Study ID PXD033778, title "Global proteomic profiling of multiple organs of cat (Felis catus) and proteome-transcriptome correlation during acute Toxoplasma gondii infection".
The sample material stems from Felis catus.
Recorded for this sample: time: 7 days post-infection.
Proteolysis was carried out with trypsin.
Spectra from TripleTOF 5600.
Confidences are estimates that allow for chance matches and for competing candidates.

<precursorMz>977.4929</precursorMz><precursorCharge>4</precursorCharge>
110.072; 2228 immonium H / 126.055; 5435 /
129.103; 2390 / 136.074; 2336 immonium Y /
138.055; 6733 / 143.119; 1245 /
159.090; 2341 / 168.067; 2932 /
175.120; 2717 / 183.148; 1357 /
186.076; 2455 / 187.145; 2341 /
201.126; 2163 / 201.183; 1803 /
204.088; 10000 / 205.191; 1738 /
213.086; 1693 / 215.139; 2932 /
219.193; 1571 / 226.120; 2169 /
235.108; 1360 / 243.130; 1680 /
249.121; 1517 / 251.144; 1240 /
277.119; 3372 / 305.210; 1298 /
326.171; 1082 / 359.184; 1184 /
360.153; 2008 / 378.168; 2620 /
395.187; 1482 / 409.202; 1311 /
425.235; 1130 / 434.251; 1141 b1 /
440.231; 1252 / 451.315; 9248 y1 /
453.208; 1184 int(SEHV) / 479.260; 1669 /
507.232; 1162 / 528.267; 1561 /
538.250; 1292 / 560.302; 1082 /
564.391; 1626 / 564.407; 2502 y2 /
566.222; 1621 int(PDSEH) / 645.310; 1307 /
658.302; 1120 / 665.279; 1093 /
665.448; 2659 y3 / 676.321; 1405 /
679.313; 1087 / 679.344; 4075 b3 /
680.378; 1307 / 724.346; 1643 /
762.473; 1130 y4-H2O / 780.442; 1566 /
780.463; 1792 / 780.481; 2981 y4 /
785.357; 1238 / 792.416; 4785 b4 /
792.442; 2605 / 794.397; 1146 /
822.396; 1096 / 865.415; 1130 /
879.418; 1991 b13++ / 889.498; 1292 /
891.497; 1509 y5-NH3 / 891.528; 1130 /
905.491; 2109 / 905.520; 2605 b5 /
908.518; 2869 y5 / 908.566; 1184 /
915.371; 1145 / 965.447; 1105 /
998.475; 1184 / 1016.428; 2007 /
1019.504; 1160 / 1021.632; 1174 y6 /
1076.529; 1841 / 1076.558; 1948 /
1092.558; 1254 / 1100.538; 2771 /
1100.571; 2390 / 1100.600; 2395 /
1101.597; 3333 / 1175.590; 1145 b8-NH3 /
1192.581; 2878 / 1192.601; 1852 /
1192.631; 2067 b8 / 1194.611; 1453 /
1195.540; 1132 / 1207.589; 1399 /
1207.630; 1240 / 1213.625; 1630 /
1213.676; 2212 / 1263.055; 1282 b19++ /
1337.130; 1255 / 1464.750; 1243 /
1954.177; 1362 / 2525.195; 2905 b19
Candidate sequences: {"(itraq8)-EMNLIATDPDSEHVYQFDDFITLQDTLK(itraq8)": "90%"}
Modifications: an iTRAQ 8-plex tag on the N-terminus and an iTRAQ 8-plex tag on K28; Chemical formula: C160[13C]14H268N40[15N]2O57S; Intensity explained: 26%; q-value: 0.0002; Protein match: Collagen type XXVIII alpha 1 chain (COL28A1, A0ABI7WG28); Taxon: Felis catus; Neutral mass: 3905.942 Da; Stretches of unproven order: M2-N3, A6-D8, P9-H13, V14-D19, F20-T22